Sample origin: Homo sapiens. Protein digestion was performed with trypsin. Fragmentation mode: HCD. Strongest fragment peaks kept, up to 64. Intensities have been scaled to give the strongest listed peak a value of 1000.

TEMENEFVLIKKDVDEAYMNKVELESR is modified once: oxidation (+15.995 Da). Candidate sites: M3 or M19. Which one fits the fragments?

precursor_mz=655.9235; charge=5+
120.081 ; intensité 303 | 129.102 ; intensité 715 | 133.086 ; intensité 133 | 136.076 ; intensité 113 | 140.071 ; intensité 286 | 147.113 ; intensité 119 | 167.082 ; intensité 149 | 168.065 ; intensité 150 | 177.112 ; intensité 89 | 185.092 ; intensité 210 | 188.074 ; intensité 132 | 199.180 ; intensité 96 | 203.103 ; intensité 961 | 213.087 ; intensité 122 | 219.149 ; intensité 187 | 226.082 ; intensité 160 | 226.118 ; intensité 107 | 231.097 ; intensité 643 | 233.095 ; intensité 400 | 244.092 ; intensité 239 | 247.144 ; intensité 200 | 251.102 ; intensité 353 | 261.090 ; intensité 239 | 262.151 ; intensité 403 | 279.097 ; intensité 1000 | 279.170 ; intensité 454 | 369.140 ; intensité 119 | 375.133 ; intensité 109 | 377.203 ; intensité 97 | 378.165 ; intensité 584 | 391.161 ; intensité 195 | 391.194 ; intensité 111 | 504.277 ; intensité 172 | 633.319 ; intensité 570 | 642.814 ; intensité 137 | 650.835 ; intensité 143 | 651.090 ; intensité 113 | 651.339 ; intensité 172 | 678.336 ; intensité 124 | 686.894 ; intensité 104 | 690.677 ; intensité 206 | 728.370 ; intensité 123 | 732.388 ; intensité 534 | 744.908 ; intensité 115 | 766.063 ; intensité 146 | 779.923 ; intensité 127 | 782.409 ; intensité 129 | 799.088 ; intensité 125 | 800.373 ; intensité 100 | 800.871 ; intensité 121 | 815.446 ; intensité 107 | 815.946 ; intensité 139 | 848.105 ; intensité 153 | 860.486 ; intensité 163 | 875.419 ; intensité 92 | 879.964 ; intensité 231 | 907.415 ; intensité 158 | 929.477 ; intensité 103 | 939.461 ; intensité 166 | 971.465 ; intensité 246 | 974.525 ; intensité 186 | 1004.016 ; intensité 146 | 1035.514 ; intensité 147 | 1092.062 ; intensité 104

A modification at M19 accounts for y17(3+) at 690.677, y15(2+) at 907.415 and y16(2+) at 971.465, whereas one at M3 does not. The modified residue is M19: TEMENEFVLIKKDVDEAYM[Oxidation]NKVELESR.

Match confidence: 0.99
Annotation: a2 at 203.103, b2 at 231.097, y5 at 633.319, y6 at 732.388, y2 at 262.151, int. EM-28 at 233.095, immonium F at 120.081, y16(2+) at 971.465, int. EN at 244.092, int. EM at 261.090, y17(3+) at 690.677, int. FV at 247.144, int. NEF at 391.161, int. FV-28 at 219.149, y8 at 974.525, y4 at 504.277, y16-64(2+) at 939.461, y7 at 860.486, int. EN-18 at 226.082, y15(2+) at 907.415, y21(3+) at 848.105, y17(2+) at 1035.514, y19(3+) at 766.063, y10(2+) at 642.814, y20(3+) at 799.088, y11(2+) at 678.336, y18(3+) at 728.370, b2-18 at 213.087, y13(2+) 13C at 800.871, immonium Y at 136.076, y3 at 391.194, int. MEN at 375.133, y18(2+) at 1092.062, y13(2+) at 800.373, y15-64(2+) at 875.419